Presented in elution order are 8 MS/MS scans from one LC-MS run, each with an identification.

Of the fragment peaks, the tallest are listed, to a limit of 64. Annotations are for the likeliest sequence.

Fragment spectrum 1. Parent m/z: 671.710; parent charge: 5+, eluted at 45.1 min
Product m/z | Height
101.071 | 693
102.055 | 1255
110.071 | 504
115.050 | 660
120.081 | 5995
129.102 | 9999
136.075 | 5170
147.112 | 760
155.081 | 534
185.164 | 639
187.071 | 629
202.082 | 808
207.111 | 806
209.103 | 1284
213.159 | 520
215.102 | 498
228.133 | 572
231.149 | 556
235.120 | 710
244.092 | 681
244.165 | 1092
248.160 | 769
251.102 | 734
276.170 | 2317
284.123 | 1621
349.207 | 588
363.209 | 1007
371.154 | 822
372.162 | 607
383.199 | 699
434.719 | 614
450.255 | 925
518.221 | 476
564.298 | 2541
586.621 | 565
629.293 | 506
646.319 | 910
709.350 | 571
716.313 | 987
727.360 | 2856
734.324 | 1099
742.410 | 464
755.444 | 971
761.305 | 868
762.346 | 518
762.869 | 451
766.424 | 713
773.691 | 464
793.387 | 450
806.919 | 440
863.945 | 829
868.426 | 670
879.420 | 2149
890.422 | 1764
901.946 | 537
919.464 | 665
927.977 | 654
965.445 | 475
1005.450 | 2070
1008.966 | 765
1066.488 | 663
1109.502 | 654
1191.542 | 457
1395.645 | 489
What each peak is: {"102.055": "immonium E", "110.071": "immonium H", "115.050": "GG internal", "120.081": "immonium F", "129.102": "y1-H2O", "136.075": "immonium Y", "147.112": "y1", "155.081": "PG internal", "187.071": "GE internal", "202.082": "SN internal", "207.111": "b4-NH3++", "215.102": "VD internal", "235.120": "PH internal", "244.092": "GGE internal", "248.160": "y2", "276.170": "b2", "284.123": "PGE internal", "349.207": "y3", "371.154": "PGES internal", "450.255": "y4", "518.221": "PGESF internal", "564.298": "y5", "586.621": "y15+++", "629.293": "b6-NH3", "646.319": "b6", "709.350": "y6-H2O", "727.360": "y6", "773.691": "y21+++", "793.387": "b7", "879.420": "y15++", "890.422": "y7", "965.445": "y17++", "1005.450": "y8", "1109.502": "y20++", "1191.542": "y10", "1395.645": "y12"}
Call: FKPGESFGGETSNSGDPHKGFSVDYYNTTTK
Probability correct: 0.99
Competing matches: nothing close

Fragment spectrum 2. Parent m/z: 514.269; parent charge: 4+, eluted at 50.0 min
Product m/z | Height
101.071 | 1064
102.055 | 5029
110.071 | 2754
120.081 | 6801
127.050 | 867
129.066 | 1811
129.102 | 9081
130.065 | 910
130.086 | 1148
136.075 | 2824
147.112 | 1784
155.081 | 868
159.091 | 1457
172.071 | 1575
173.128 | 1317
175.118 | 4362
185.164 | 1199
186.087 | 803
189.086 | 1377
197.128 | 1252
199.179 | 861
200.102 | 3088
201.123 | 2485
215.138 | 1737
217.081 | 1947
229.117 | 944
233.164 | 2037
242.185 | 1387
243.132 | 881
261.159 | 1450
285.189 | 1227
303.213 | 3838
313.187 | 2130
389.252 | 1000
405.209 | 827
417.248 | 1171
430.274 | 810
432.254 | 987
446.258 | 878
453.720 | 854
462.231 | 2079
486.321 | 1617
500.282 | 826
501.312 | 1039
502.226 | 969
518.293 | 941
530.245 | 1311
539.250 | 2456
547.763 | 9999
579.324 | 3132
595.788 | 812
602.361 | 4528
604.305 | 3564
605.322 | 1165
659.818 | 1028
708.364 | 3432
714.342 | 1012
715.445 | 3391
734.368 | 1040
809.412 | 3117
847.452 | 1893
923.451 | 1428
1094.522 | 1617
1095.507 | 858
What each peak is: {"102.055": "immonium E", "120.081": "immonium F", "172.071": "GN internal", "175.118": "y1", "189.086": "ES-CO internal", "215.138": "LE-CO internal", "217.081": "ES internal", "233.164": "FL-CO internal", "242.185": "b2", "243.132": "LE internal", "261.159": "FL internal", "303.213": "y2", "389.252": "b3", "405.209": "y6++", "432.254": "y3", "453.720": "y7-NH3++", "462.231": "y7++", "500.282": "b9-H2O++", "518.293": "KFLE internal", "539.250": "y9-NH3++", "547.763": "y9++", "579.324": "y4", "595.788": "y10-NH3++", "604.305": "y10++", "659.818": "y11-H2O++", "708.364": "y5", "809.412": "y6", "847.452": "b7", "923.451": "y7", "1094.522": "y9"}
Call: IKFLESEIGNNTEFEKR
Probability correct: 0.98
Competing matches: nothing close

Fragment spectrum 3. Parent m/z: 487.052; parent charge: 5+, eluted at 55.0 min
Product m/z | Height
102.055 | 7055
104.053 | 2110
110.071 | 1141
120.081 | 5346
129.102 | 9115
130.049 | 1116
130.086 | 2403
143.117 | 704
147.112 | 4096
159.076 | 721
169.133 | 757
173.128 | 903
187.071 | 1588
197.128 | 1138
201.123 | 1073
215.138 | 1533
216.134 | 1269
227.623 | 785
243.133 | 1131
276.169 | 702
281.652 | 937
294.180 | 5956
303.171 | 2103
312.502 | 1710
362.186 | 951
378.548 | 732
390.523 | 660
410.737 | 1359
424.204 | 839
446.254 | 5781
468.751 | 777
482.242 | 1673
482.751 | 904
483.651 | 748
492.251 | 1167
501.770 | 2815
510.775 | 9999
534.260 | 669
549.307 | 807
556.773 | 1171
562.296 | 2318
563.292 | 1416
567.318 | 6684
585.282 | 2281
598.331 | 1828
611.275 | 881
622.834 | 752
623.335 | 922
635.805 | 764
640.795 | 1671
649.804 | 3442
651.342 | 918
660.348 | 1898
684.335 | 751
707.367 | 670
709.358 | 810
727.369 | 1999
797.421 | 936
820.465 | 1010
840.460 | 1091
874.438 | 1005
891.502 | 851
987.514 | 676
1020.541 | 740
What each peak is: {"102.055": "immonium E", "104.053": "immonium M", "110.071": "immonium H", "120.081": "immonium F", "129.102": "y1-H2O", "130.086": "y1-NH3", "147.112": "y1", "159.076": "EG-CO internal", "187.071": "EG internal", "215.138": "EL-CO internal", "216.134": "b2", "243.133": "EL internal", "276.169": "y2-H2O", "294.180": "y2", "378.548": "y9+++", "390.523": "b10+++", "410.737": "y6++", "446.254": "y7++", "492.251": "b8++", "501.770": "y8-H2O++", "510.775": "y8++", "534.260": "y4-NH3", "556.773": "b9++", "567.318": "y9++", "585.282": "b10++", "611.275": "b5", "622.834": "y10-H2O++", "623.335": "y10-H2O++ iso1", "640.795": "b11-H2O++", "649.804": "b11++", "651.342": "y11-H2O++", "660.348": "y11++", "820.465": "y6", "891.502": "y7", "1020.541": "y8"}
Call: SKEHEKLMEGELEALRQEFK
Probability correct: 0.99
Competing matches: nothing close

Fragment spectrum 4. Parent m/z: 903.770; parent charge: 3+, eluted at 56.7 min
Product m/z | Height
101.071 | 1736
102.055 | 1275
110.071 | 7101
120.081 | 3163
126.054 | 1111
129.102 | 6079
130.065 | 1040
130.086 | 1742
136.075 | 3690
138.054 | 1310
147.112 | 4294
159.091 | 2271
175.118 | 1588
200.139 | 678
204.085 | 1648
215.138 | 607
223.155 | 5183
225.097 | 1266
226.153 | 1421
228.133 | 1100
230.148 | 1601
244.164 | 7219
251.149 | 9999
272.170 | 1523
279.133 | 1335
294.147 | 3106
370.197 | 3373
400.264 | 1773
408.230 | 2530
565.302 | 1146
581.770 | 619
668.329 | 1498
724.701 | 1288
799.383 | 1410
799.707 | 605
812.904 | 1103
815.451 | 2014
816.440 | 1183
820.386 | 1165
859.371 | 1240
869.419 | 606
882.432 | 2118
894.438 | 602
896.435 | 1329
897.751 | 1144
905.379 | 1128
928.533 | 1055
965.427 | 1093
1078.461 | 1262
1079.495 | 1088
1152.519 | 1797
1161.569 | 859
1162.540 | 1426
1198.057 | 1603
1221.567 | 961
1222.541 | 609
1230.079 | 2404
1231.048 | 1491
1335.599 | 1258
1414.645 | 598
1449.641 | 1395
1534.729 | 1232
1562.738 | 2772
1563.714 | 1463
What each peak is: {"102.055": "immonium E", "110.071": "immonium H", "120.081": "immonium F", "129.102": "y1-H2O", "130.086": "y1-NH3", "147.112": "y1", "200.139": "LN-CO internal", "223.155": "a2", "225.097": "HS internal", "228.133": "LN internal", "230.148": "y2-CH4SO", "251.149": "b2", "294.147": "y2", "370.197": "b3-H2O", "408.230": "b7++", "815.451": "b7", "820.386": "y22+++", "882.432": "precursor-CH4SO+++", "897.751": "precursor-H2O+++", "928.533": "b8", "1162.540": "y9", "1221.567": "y22-NH3++", "1230.079": "y22++"}
Call: HLHSLNLLSSEGGSDEHDINFLM[+15.9949]K
Probability correct: 0.90
Competing matches: nothing close

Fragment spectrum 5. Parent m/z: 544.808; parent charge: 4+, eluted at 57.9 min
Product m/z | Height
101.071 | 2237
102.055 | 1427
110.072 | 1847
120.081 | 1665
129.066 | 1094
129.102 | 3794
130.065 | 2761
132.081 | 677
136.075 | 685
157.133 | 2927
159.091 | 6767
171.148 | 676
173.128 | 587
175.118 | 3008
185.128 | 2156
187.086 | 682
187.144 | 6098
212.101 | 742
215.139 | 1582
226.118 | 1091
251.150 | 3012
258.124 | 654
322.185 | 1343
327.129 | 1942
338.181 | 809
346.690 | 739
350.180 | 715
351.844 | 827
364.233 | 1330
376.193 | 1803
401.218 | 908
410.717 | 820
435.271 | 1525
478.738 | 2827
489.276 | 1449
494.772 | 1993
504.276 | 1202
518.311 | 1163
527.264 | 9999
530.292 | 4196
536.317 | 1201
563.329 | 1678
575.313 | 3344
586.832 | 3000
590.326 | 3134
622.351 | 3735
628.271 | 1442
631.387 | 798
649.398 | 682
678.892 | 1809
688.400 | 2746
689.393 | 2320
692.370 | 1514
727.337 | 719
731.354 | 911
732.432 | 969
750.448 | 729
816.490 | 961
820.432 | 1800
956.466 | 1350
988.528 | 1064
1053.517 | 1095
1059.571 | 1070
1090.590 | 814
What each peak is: {"101.071": "immonium Q", "102.055": "immonium E", "110.072": "immonium H", "175.118": "y1", "251.150": "b2", "322.185": "HLA internal", "346.690": "b6++", "364.233": "b3", "410.717": "b7++", "435.271": "b4", "494.772": "y9++", "504.276": "y4", "530.292": "y10++", "563.329": "b5", "575.313": "y5", "586.832": "y11++", "622.351": "y12++", "678.892": "y13++", "688.400": "y6", "692.370": "b6", "816.490": "y7", "820.432": "b7", "988.528": "y9", "1059.571": "y10"}
Call: LHLAQEQLALAGDKIASLER
Probability correct: 0.99
Competing matches: nothing close

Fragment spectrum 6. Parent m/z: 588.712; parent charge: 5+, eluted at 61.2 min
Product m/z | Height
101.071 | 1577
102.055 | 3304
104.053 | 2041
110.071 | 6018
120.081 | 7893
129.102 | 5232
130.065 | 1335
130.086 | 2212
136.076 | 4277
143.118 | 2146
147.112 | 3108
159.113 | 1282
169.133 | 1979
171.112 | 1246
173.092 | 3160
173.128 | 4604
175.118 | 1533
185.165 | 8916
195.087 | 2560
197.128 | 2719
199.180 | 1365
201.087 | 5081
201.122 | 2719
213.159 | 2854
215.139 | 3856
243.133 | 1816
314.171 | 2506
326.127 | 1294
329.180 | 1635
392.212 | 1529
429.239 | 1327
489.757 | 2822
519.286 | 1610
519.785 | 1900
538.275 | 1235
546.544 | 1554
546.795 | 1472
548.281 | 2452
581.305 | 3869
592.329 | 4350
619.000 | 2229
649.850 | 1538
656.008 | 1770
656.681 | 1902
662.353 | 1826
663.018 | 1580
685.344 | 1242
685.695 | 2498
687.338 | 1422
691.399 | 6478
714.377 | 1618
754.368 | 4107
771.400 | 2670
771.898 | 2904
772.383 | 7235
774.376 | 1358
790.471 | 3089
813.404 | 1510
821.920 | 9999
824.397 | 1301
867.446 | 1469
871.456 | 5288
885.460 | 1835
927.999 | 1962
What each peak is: {"101.071": "immonium Q", "102.055": "immonium E", "104.053": "immonium M", "110.071": "immonium H", "120.081": "immonium F", "129.102": "y1-H2O", "130.086": "y1-NH3", "147.112": "y1", "173.092": "AE-CO internal", "185.165": "a2", "195.087": "GH internal", "201.087": "AE internal", "201.122": "y2-NH3", "213.159": "b2", "215.139": "EI-CO internal", "243.133": "EI internal", "314.171": "IAE internal", "326.127": "GHM internal", "392.212": "y4", "519.286": "y10-H2O++", "519.785": "y10-NH3++", "538.275": "b5", "548.281": "y15+++", "581.305": "y16+++", "592.329": "y6", "619.000": "y17+++", "649.850": "y12++", "685.344": "b6", "685.695": "y19+++", "691.399": "y7", "714.377": "y13++", "754.368": "b7-H2O", "771.400": "y14++", "771.898": "y14++ iso1", "772.383": "b7", "790.471": "y8", "813.404": "y15-NH3++", "821.920": "y15++", "867.446": "b8-H2O", "871.456": "y16++", "885.460": "b8", "927.999": "y17++"}
Call: LVGHMFSIAEIVTNEKDQHVVSLSSAK
Probability correct: 0.99
Competing matches: nothing close

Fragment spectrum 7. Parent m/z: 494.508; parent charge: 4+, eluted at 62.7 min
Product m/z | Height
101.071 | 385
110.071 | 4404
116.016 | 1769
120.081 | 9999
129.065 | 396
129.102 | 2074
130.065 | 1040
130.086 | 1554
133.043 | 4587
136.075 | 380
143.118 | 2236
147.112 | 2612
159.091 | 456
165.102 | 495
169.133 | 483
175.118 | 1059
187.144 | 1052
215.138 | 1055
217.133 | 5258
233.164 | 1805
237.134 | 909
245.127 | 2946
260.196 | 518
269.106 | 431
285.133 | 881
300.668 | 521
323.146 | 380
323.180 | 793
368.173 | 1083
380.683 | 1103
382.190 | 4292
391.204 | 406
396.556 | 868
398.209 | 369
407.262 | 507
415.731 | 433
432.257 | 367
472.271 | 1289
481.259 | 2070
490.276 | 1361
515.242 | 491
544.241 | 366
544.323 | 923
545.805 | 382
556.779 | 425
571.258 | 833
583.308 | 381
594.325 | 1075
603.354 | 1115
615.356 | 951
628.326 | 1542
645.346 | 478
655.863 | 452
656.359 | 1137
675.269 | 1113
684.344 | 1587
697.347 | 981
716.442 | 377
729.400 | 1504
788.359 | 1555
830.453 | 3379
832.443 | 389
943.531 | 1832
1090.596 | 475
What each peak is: {"110.071": "immonium H", "120.081": "immonium F", "129.102": "y1-H2O", "130.086": "y1-NH3", "133.043": "immonium C(cam)", "147.112": "y1", "187.144": "LT-CO internal", "215.138": "LT internal", "217.133": "a2", "237.134": "HV internal", "245.127": "b2", "260.196": "y2", "269.106": "MH internal", "285.133": "HF internal", "323.146": "NAH internal", "368.173": "MHV internal", "382.190": "b3", "396.556": "y10+++", "407.262": "y3", "415.731": "y7++", "472.271": "y8++", "481.259": "b4", "515.242": "MHVF internal", "544.323": "y4", "545.805": "y9++", "594.325": "y10++", "615.356": "y5", "628.326": "b5", "729.400": "y6", "788.359": "b6", "830.453": "y7", "943.531": "y8", "1090.596": "y9"}
Call: IMHVFC[+57.0215]PFLTNAHFIK
Probability correct: 0.99
Competing matches: nothing close

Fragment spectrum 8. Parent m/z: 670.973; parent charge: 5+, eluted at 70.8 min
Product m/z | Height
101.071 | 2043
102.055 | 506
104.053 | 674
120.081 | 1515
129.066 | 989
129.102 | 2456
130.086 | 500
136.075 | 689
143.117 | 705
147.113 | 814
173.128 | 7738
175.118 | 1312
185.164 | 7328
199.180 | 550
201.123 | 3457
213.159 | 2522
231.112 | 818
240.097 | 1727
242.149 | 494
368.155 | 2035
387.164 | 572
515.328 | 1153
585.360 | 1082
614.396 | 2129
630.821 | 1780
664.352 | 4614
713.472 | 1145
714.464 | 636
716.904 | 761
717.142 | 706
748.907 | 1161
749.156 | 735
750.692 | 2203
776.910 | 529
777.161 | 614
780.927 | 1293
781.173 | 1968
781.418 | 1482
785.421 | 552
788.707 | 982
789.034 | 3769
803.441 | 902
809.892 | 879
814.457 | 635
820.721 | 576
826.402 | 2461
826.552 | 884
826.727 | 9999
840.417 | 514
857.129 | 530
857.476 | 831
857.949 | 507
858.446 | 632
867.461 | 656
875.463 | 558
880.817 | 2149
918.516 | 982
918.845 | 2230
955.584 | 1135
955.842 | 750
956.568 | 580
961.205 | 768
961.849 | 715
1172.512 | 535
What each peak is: {"101.071": "immonium Q", "102.055": "immonium E", "104.053": "immonium M", "175.118": "y1", "185.164": "a2", "213.159": "b2", "515.328": "y4", "614.396": "y5", "713.472": "y6", "826.552": "y7", "857.129": "y21+++", "857.949": "y14++", "858.446": "y14++ iso1", "880.817": "y22+++", "918.516": "y23+++", "918.845": "y23+++ iso1", "955.584": "y8", "961.205": "y24+++"}
Call: LVEQQLAEENKLLKEQENMKELVVNLLR
Probability correct: 0.90
Competing matches: nothing close

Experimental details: The specimen is from Homo sapiens. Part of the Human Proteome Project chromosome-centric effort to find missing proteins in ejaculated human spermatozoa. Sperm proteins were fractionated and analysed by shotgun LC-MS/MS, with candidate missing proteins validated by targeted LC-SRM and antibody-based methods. Experimental condition: material: ejaculated spermatozoa. Digestion was done with trypsin. Fragmentation mode: HCD.